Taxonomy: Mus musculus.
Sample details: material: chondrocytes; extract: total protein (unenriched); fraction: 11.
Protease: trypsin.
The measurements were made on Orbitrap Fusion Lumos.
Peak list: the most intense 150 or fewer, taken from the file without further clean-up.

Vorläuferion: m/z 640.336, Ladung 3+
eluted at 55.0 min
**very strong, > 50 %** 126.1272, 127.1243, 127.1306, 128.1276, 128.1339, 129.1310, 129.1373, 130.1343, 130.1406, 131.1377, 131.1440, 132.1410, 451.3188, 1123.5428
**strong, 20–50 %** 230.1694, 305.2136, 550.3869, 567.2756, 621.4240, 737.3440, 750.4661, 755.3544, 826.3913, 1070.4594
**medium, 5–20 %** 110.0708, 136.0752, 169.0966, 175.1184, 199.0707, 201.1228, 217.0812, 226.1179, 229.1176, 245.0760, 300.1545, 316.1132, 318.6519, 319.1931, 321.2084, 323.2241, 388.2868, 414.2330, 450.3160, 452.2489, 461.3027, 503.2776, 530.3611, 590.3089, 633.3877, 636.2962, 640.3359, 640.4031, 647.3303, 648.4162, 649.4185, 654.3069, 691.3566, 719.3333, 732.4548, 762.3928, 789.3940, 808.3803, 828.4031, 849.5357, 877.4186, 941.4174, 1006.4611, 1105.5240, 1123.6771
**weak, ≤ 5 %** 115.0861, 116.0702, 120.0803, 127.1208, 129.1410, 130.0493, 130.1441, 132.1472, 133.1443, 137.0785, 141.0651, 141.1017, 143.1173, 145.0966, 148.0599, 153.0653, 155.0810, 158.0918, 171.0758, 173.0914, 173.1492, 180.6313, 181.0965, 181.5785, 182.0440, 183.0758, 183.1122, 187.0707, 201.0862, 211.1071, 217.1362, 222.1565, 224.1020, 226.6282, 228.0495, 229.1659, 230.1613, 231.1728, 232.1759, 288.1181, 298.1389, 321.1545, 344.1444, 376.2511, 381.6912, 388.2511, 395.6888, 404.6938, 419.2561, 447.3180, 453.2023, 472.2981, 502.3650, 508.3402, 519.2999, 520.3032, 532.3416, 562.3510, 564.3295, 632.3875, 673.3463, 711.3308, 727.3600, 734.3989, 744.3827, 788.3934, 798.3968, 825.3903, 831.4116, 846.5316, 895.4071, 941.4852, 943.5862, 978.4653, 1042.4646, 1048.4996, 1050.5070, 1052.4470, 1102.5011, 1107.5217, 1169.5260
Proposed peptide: (tmtpro)-M(ox)DSTAN(deam)EVEAVK(tmtpro)
Chance of being right: 0.99
Molecular formula: C68[13C]14H137N15[15N]4O30S
Theoretical neutral mass: 1917.9851 Da
Matched intensity: 73%
Backbone bonds with an ion: 11 of 11
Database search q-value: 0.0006
Protein match: Protein disulfide-isomerase (P4hb, P09103)
Protein positions: 427-438
Taxon: Mus musculus
Neutral mass: 1917.986 Da
Assigned peaks:
126.1272	tag reporter
127.1208	tag reporter
127.1243	tag reporter
127.1306	tag reporter
128.1276	tag reporter
128.1339	tag reporter
129.1310	tag reporter
129.1373	tag reporter
129.1410	tag reporter
130.1343	tag reporter
130.1406	tag reporter
130.1441	tag reporter
131.1377	tag reporter
131.1440	tag reporter
132.1410	tag reporter
132.1472	tag reporter
133.1443	tag reporter
288.1181	internal TAN(deam)
300.1545	internal VEA
305.2136	tag ion
316.1132	internal AN(deam)E
344.1444	internal N(deam)EV
451.3188	y(1)
452.2489	b(1)
503.2776	b(2)-CH4SO
550.3869	y(2)
567.2756	b(2)
590.3089	b(3)-CH4SO
621.4240	y(3)
636.2962	b(3)-H2O
640.3359	parent 3+
654.3069	b(3)
691.3566	b(4)-CH4SO
727.3600	a(4)
732.4548	y(4)-H2O
737.3440	b(4)-H2O
750.4661	y(4)
755.3544	b(4)
762.3928	b(5)-CH4SO
798.3968	a(5)
808.3803	b(5)-H2O
826.3913	b(5)
849.5357	y(5)
877.4186	b(6)-CH4SO
941.4174	b(6)
1006.4611	b(7)-CH4SO
1042.4646	a(7)
1052.4470	b(7)-H2O
1070.4594	b(7)
1105.5240	b(8)-CH4SO
1169.5260	b(8)